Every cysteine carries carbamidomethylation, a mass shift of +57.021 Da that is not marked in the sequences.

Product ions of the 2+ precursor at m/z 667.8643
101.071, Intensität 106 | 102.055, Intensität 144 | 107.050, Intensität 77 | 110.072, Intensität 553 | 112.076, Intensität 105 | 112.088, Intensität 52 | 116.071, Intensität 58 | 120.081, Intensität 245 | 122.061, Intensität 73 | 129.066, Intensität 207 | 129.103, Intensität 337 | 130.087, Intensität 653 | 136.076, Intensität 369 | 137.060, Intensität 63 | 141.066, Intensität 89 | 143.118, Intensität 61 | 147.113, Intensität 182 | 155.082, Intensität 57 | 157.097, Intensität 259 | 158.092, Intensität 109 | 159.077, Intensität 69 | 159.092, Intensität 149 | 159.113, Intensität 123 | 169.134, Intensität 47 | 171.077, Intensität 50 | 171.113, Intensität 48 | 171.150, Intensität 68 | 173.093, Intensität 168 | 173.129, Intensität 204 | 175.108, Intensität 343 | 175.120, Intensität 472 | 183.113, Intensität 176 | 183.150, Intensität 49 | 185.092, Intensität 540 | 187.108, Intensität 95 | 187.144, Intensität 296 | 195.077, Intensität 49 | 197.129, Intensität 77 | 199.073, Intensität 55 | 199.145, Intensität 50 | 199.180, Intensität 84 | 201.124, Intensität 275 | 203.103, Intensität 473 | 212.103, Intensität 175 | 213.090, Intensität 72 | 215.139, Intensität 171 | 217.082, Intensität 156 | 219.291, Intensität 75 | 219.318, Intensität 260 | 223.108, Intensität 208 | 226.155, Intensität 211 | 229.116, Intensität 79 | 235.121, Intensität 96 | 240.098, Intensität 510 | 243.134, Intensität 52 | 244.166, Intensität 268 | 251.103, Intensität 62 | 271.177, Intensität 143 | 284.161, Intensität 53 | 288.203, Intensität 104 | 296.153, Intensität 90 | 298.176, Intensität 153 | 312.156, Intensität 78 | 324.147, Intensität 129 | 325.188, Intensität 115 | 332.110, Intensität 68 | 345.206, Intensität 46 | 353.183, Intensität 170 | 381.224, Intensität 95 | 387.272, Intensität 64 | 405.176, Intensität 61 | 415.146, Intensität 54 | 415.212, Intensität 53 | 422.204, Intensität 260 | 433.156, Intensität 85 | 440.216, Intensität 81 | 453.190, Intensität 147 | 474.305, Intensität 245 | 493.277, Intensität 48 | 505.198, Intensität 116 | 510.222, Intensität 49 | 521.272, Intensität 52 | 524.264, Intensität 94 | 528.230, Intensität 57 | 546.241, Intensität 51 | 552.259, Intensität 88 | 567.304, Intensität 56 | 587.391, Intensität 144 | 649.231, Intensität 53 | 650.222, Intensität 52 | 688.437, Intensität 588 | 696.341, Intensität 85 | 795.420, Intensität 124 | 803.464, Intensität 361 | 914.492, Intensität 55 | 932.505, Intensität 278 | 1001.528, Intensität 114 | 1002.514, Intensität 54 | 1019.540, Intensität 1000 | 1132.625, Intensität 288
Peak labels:
* 175.12 = y1
* 288.20 = y2
* 387.27 = y3
* 474.31 = y4
* 587.39 = y5
* 688.44 = y6
* 803.46 = y7
* 932.51 = y8
* 1019.54 = y9
* 1132.63 = y10
* 203.10 = b2
* 158.09 = y1-NH3
* 271.18 = y2-NH3
* 914.49 = y8-H2O
* 1001.53 = y9-H2O
* 1002.51 = y9-NH3
* 185.09 = b2-H2O
* 298.18 = b3-H2O
* 175.11 = a2
* 332.11 = int. SED
* 433.16 = int. SEDT
* 102.06 = immonium E
* 112.09 = immonium R-NH3
Best match: TTISEDTLSVLR
Certainty: secure, 99%
Modifications: none; Formula: C56H99N15O22; Mass error: +3.8 ppm; Share of listed intensity explained: 36%; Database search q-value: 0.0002; Protein's organism: Saccharomyces cerevisiae; Neutral mass: 1333.714 Da; Residues whose order the peaks leave open: none

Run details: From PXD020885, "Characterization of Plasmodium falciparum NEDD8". Sample origin: Saccharomyces cerevisiae. Conditions of this sample: strain: BY4741; material: anti-HA immunoprecipitate of cell lysate; genotype: rub1 deletion expressing HA-tagged P. falciparum NEDD8; treatment: anti-HA immunoprecipitation; medium: YPD; extract: in-gel tryptic digest. Digestion enzyme: trypsin. How were the spectra acquired? On Q Exactive HF, using HCD.